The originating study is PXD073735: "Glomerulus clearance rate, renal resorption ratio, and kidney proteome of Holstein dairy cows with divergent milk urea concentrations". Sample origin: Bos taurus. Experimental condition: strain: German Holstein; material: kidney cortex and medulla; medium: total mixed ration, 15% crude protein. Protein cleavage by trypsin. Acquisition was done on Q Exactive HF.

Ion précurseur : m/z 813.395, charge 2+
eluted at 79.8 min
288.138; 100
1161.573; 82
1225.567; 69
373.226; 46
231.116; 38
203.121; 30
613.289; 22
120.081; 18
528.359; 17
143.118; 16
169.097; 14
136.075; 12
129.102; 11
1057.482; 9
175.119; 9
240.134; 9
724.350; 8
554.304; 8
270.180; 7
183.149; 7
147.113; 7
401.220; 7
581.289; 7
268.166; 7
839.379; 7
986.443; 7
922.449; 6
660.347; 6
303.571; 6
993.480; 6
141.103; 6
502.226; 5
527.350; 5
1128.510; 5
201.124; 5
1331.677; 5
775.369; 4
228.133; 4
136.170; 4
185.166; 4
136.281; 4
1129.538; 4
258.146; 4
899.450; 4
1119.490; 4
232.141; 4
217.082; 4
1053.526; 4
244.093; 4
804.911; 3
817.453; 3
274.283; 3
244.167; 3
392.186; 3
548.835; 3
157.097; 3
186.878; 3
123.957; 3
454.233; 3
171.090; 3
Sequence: MVGIPAAFDMM[Oxidation]LTGR
ID confidence: toss-up
Alternatives: MVGIPAAFDM[Oxidation]MLTGR, toss-up
Source protein: enoyl-CoA hydratase (HADHA, A0A3Q1NDR1)
Protein positions: 199-213
Measured neutral mass: 1624.775 Da
Interpreted peaks, assuming the first:
ion	m/z
F immonium	120.081
internal-VG-28	129.102
internal-PA-28	141.103
internal-VG	157.097
internal-PA	169.097
y1	175.119
a2	203.121
b2	231.116
y2	232.141
internal-PAA	240.134
internal-GIP	268.166
internal-VGI	270.180
b3	288.138
a4	373.226
b4	401.220
y11-64^2	581.289
y11^2	613.289
y6-64	660.347
y6	724.350
y7	839.379
y8-64	922.449
y8	986.443
y9-64	993.480
y9	1057.482
y10	1128.510
y11-64	1161.573
y11	1225.567
y13-64	1331.677